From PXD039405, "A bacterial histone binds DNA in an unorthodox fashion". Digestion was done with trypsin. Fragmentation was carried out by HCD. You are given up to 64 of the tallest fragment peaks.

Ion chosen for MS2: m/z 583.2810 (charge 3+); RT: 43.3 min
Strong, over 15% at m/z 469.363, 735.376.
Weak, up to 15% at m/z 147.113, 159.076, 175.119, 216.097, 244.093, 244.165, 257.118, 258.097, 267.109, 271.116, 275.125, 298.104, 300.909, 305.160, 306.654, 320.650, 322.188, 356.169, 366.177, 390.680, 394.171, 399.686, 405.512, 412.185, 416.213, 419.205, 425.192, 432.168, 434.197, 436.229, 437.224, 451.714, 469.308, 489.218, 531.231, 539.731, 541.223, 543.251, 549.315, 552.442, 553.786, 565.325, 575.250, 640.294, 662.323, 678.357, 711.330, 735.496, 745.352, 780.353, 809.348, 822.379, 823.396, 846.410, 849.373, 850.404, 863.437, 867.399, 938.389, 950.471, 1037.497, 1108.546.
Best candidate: HHHEVASSQGEINFR, probability 99%
Chemical formula: C74H110N26O24; Calculated monoisotopic mass: 1746.8186 Da; Error: +1.5 ppm; Intensity explained: 52%; Bonds covered: 13 of 14; Species: Bdellovibrio bacteriovorus; Observed mass: 1746.821 Da; Order taken from the database: none
What each peak is: {"159.076": "int(AS)", "175.119": "y1", "216.097": "int(SQ)", "257.118": "b2-H2O", "267.109": "int(HE)", "271.116": "b4²⁺", "275.125": "b2", "305.160": "y2-NH3", "320.650": "b5²⁺", "322.188": "y2", "356.169": "b6²⁺", "366.177": "int(HEV)", "390.680": "b7-H2O²⁺", "394.171": "b3-H2O", "399.686": "b7²⁺", "412.185": "b3", "419.205": "y3-NH3", "434.197": "b8-H2O²⁺", "436.229": "y3", "541.223": "b4", "549.315": "y4", "640.294": "b5", "678.357": "y5", "711.330": "b6", "735.376": "y6", "780.353": "b7-H2O", "846.410": "y7-NH3", "863.437": "y7", "867.399": "b8-H2O", "950.471": "y8", "1037.497": "y9", "1108.546": "y10"}